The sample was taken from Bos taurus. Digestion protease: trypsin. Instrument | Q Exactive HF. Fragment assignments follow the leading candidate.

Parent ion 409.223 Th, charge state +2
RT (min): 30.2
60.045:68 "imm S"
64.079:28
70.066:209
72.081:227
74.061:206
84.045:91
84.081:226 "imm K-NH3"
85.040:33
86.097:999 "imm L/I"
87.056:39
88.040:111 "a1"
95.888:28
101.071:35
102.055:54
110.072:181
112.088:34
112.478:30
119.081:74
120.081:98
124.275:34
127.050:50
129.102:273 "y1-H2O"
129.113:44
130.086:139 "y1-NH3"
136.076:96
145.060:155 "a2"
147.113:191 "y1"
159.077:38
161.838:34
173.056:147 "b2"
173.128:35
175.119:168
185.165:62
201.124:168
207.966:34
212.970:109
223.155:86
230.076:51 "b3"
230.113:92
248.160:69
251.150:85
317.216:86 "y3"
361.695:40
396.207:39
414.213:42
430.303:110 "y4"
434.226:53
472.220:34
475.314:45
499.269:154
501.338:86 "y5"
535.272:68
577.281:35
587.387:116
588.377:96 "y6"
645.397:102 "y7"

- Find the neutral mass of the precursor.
  Subtract 1.00728 from the m/z and multiply the result by 2: 816.431 Da.

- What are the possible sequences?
    DGGSALGLK 99%

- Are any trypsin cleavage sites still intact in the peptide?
  The peptide contains none.

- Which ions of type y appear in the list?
  y1, y3, y4, y5, y6 and y7.

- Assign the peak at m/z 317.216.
  m/z 317.216 corresponds to y3, i.e. the last 3 residues (GLK), charge 1+.

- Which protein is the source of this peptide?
  Tyrosine-protein kinase receptor (INSR, F1MV64), residues 1344 to 1352.